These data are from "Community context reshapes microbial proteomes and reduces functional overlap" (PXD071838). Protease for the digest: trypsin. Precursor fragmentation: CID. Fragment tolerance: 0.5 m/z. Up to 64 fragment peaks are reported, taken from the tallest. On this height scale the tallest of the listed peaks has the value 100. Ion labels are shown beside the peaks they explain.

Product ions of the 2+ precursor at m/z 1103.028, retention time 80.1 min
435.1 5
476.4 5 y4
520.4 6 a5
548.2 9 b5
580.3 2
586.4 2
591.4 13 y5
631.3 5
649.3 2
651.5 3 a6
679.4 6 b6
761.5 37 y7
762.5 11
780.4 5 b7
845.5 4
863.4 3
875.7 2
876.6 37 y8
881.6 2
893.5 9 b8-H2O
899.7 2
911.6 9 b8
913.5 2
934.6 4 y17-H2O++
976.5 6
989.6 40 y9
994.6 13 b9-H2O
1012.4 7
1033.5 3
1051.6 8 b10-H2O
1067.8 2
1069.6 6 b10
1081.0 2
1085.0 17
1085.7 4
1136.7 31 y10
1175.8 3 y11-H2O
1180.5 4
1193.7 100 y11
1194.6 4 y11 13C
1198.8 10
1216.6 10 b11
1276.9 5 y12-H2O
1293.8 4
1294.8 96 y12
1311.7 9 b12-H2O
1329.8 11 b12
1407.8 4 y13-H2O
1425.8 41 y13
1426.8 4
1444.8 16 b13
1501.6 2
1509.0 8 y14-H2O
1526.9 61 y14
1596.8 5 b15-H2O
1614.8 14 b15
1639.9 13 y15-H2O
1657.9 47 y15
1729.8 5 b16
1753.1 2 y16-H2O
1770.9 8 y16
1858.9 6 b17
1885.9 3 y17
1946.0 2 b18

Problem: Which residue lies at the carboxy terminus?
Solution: Lysine, K.

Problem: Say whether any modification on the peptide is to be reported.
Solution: No, none.

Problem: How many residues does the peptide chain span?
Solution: A total of 20 residues.

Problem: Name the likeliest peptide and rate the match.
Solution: YGVDIMTMTGFLDGIDESLK (very high)

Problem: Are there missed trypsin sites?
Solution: No missed sites.

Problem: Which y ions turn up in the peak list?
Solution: y4, y5, y7, y8, y9, y10, y11, y12, y13, y14, y15, y16 and y17.

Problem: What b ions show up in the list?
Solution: b5, b6, b7, b8, b10, b11, b12, b13, b15, b16, b17 and b18.

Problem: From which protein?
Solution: SEC-C motif-containing protein (SAMN02745229_03039, A0A1M6AUJ1, Butyrivibrio fibrisolvens), residues 58 to 77.